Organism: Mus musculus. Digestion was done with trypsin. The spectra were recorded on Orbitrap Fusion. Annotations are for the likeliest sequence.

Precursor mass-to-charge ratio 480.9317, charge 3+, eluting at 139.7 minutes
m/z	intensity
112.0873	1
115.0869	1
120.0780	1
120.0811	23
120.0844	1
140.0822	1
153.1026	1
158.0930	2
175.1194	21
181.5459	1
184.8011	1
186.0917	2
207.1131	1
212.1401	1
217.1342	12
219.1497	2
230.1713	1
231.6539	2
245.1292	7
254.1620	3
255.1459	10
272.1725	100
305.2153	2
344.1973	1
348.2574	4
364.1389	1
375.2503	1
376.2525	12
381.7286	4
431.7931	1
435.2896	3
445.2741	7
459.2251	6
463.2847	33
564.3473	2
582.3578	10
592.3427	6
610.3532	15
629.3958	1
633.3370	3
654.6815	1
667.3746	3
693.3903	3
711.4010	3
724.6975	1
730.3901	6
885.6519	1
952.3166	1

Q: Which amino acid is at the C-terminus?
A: That is arginine (R).

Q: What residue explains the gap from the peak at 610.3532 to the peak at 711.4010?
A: Gap: 101.0478 | Match: threonine (T) | Residue mass: 101.0477

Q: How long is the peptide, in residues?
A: 10 residues.

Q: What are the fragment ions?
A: 175.12 is y1, 272.17 is y2, 633.34 is y5, 730.39 is y6, 376.25 is b1, 463.28 is b2, 610.35 is b3, 711.40 is b4, 158.09 is y1-NH3, 254.16 is y2-H2O, 255.15 is y2-NH3, 445.27 is b2-H2O, 592.34 is b3-H2O, 693.39 is b4-H2O, 348.26 is a1, 435.29 is a2, 582.36 is a3, 217.13 is int PF-CO, 245.13 is int PF, 344.20 is int PFV, 459.23 is int PFVD, 112.09 is imm. R-NH3, 120.08 is imm. F, 305.22 is tag ion

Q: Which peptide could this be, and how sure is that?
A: [TMTpro]-ASFTPFVDPR, firm

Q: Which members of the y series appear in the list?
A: y1, y2, y5 and y6.